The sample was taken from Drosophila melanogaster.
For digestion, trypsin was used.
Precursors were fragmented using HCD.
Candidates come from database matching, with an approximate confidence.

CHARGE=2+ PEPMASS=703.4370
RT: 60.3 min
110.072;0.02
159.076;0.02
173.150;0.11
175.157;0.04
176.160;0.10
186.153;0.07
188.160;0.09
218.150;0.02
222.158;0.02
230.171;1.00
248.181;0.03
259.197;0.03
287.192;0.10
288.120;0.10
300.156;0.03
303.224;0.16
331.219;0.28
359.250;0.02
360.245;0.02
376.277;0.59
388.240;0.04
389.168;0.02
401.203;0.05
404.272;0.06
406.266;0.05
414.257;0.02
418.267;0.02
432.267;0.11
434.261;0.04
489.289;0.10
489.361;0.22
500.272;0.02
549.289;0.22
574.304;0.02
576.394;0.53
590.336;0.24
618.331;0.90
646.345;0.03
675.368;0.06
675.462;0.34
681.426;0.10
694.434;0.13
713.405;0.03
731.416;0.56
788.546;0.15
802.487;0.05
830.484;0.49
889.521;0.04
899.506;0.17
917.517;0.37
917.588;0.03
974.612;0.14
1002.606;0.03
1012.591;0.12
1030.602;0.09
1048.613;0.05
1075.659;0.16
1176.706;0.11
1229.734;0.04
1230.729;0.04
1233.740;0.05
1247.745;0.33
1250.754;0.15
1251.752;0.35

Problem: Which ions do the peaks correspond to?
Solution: y1 +K(+229.16) (376.277), y2 +I (489.361), y3 +S (576.394), y4 +V (675.462), y5 +I (788.546), y6 +E (917.588), y7 +G (974.612), y8 +T (1075.659), b1 +(+229.16)-T (331.219), b2 +T (432.267), b3 +G (489.289), b4 +E (618.331), b5 +I (731.416), b6 +V (830.484), b7 +S (917.517), b8 +I (1030.602), y1-NH3 (359.250), b2-H2O (414.257), b5-H2O (713.405), b7-H2O (899.506), b8-H2O (1012.591), a1 (303.224), a2 (404.272), a4 (590.336), a6 (802.487), a7 (889.521), a8 (1002.606), prec-H2O^2 (694.434), internal TG (159.076), internal TGE (288.120), internal GEI (300.156), internal TGEI (401.203), cleaved tag (230.171)

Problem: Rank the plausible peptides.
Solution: (+229.16)-TTGEIVSIK(+229.16), 99%